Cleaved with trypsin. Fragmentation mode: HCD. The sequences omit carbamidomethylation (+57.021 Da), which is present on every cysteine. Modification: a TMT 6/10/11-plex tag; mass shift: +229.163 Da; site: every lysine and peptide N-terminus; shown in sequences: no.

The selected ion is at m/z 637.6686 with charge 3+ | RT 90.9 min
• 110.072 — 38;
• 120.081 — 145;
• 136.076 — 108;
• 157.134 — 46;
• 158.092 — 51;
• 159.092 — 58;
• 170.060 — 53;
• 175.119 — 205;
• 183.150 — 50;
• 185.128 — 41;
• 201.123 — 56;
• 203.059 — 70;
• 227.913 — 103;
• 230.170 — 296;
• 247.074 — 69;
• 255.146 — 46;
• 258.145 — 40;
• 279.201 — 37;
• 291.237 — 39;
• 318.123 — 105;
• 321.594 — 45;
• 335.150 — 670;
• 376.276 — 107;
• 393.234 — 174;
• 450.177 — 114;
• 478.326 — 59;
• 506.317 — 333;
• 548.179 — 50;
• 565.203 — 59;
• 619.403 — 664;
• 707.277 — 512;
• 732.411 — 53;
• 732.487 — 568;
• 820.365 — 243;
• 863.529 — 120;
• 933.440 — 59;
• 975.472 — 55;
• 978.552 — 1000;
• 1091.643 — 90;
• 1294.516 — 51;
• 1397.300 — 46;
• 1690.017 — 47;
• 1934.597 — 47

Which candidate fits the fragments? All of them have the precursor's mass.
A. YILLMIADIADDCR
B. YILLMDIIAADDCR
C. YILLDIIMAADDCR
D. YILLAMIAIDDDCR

B

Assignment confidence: secure
Peak identities: 175.119 [y1], 335.150 [y2], 450.177 [y3], 565.203 [y4], 707.277 [y6], 820.365 [y7], 933.440 [y8], 393.234 [b1], 506.317 [b2], 619.403 [b3], 732.487 [b4], 863.529 [b5], 978.552 [b6], 1091.643 [b7], 158.092 [y1-NH3], 318.123 [y2-NH3], 548.179 [y4-NH3], 478.326 [a2], 157.134 [internal IA-CO], 185.128 [internal IA], 247.074 [internal MD], 136.076 [imm Y], 230.170 [tag ion]